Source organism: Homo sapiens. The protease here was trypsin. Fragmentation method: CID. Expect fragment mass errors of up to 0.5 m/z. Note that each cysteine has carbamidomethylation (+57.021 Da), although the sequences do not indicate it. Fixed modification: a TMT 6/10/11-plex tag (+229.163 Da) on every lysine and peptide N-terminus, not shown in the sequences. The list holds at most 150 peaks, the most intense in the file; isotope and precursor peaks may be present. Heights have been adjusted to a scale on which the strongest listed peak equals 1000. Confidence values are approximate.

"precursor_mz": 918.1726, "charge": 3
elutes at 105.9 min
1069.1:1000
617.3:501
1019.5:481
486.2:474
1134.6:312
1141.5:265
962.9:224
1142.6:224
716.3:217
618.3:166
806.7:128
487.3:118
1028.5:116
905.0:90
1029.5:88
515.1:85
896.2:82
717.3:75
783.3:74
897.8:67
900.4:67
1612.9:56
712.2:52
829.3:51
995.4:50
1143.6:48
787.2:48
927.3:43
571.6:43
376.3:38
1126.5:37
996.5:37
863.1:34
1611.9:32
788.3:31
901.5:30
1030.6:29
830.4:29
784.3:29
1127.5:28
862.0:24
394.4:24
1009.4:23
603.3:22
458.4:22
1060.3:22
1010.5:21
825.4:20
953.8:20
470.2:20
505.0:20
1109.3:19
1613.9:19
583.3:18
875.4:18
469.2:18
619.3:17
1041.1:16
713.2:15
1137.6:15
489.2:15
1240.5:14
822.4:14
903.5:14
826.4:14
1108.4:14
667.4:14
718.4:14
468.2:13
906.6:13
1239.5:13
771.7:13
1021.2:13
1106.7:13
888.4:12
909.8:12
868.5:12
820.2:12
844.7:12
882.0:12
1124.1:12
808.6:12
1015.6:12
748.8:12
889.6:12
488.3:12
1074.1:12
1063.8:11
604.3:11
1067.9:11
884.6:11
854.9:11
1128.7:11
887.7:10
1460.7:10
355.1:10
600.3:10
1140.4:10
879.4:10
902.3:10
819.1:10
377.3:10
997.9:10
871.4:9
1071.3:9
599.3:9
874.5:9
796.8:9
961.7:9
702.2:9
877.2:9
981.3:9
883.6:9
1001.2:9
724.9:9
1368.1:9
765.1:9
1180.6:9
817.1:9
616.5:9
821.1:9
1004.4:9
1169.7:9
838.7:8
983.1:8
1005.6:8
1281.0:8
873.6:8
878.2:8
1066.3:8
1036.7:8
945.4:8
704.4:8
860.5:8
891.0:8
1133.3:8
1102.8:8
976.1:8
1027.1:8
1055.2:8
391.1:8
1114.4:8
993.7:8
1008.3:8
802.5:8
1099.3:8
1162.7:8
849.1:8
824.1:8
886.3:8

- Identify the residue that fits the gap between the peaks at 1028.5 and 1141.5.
  The residue mass of leucine or isoleucine (L/I) is 113.1, which matches the gap of 113.0.

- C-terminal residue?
  Arginine, symbol R.

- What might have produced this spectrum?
  1) CVNIAQLLPQEDLEALVMPTLR, 0.99

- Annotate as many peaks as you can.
  y4 = 486.2, y4+i = 487.3, y9^2 or b7^2 = 515.1, b3 = 603.3, b3+i = 604.3, y5 = 617.3, y5+i = 618.3, y6 or b4 = 716.3, b5 = 787.2, b5+i = 788.3, y14^2 = 806.7, y7 = 829.3, y7+i = 830.4, y15^2 = 863.1, y8 = 900.4, y8+i = 901.5, b15^2 = 962.9, y18^2 or b16^2 = 1019.5, b7 = 1028.5, y9 = 1029.5, y9+i = 1030.6, b17^2 = 1069.1, b8 = 1141.5, y10 = 1142.6, y10+i = 1143.6, y14 = 1611.9

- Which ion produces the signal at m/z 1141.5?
  The peak at m/z 1141.5 is assigned to b8, which represents the first 8 residues (CVNIAQLL), charge 1+.

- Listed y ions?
  y4, y5, y7, y8, y9, y10, y14 and y15.

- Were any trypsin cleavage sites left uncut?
  Zero.